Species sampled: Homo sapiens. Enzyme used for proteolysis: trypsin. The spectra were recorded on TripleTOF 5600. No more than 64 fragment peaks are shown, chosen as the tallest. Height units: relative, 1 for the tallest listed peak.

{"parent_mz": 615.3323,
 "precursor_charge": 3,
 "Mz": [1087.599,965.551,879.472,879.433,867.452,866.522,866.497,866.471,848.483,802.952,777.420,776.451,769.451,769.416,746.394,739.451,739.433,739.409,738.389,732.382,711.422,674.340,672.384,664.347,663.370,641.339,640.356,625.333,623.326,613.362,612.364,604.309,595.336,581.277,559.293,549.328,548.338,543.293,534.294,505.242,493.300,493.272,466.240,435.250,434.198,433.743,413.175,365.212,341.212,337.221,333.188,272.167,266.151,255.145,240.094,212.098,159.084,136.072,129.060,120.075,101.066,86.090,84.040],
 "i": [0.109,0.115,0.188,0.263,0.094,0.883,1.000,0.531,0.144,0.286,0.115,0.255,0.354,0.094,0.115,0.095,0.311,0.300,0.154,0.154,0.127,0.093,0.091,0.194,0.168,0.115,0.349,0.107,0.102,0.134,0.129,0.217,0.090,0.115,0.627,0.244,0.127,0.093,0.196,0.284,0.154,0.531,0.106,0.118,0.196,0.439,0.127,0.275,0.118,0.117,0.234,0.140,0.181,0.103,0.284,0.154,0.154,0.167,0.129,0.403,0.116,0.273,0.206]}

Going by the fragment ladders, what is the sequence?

The precursor ion (m/z 615.3323, charge 3+) has a neutral mass of 1842.975 Da.

y ions: C-terminus first, starting mass water plus a proton (19.018):
y2 333.188: +314.170 = a gap that may be K + W (this step gives no order)
y4 559.293: +226.105 = a gap that may be E + P (this step gives no order)
y5 672.384: +113.091 = L/I
y7 866.471: +194.087 = a gap that may be G + H, or P + P (this step gives no order)
y8 965.551: +99.080 = V
MH+ minus the last y ion: 878.43 = residues not identified by this step

b ions read from the N-terminal end; the starting point is a proton (1.007):
b 240.094: +239.087 = residues not identified by this step
b 434.198: +194.104 = possibly P + P
b 505.242: +71.044 = A
b 604.309: +99.067 = V
b 732.382: +128.073 = Q
b 879.433: +147.051 = F

Combined: <239.087><194.104>AVQFV<194.087>L<226.105><314.170>. These steps give only the mass of each gap. I and L are not distinguished.

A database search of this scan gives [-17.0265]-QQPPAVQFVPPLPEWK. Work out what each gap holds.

- [-17.0265]-QQ: calculated 239.091, observed 239.087
- PP: calculated 194.106, observed 194.104
- PP: calculated 194.106, observed 194.087
- PE: calculated 226.095, observed 226.105
- WK: calculated 314.174, observed 314.170
Its calculated mass is 1842.967 Da, and the precursor gives 1842.975.

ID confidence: near certain, 99%
Ions assigned:
- 559.293: y4
- 866.471: y7
- 433.743: y7 2+
- 802.952: y14 2+
- 240.094: b2
- 505.242: b5
- 879.433: b8
- 333.188: y2
- 604.309: b6
- 434.198: b4
- 534.294: internal PPLPE
- 266.151: internal PPA
- 732.382: b7
- 848.483: y7-H2O
- 965.551: y8
- 769.416: y6
- 543.293: internal PAVQF
- 672.384: y5